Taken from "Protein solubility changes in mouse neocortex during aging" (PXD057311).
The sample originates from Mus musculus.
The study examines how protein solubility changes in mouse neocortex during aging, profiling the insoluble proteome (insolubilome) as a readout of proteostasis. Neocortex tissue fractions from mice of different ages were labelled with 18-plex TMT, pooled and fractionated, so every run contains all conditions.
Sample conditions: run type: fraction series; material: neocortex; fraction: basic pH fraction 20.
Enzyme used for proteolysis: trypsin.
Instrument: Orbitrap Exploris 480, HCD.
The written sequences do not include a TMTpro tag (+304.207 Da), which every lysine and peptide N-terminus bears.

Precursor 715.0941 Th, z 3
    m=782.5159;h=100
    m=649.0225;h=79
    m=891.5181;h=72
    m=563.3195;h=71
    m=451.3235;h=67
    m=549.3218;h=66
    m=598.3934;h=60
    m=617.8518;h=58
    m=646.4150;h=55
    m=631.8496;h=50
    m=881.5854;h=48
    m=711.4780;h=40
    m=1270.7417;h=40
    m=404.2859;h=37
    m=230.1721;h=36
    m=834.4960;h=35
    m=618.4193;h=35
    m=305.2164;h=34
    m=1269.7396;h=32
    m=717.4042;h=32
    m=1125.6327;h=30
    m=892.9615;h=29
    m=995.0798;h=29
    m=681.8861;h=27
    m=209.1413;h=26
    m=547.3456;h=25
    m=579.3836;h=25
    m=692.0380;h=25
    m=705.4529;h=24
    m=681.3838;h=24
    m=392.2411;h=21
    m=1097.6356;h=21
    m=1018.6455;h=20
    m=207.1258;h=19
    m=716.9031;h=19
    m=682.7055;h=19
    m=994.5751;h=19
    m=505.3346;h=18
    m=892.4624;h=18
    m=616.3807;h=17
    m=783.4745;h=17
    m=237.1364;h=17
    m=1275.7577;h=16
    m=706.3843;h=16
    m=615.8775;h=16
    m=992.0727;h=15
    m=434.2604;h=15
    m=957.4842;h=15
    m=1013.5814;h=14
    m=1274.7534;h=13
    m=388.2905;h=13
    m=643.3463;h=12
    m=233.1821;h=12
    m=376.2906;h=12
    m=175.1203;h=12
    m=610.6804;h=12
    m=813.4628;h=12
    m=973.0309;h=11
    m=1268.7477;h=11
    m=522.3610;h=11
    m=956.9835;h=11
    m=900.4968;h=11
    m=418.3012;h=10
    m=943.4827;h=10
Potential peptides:
1) VTLSEGPHHVALFK (confidence 0.99)
PTMs: only the fixed ones; Elemental formula: C87[13C]14H161N21[15N]4O25; Monoisotopic mass: 2142.2447 Da; Share of listed intensity explained: 51%; Backbone bonds with an ion: 12 of 13; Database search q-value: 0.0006; Observed mass: 2142.260 Da
Annotated peaks:
451.3235 → y1
598.3934 → y2
711.4780 → y3
782.5159 → y4
881.5854 → y5
1018.6455 → y6
404.2859 → b1
505.3346 → b2
618.4193 → b3
705.4529 → b4
834.4960 → b5
891.5181 → b6
1125.6327 → b8
563.3195 → b8^2+
631.8496 → b9^2+
681.3838 → b10^2+
716.9031 → b11^2+
376.2906 → a1
1097.6356 → a8
209.1413 → internal HV-CO
237.1364 → internal HV
305.2164 → cleaved tag
681.8861 → b10^2+ iso1
717.4042 → b11^2+ iso1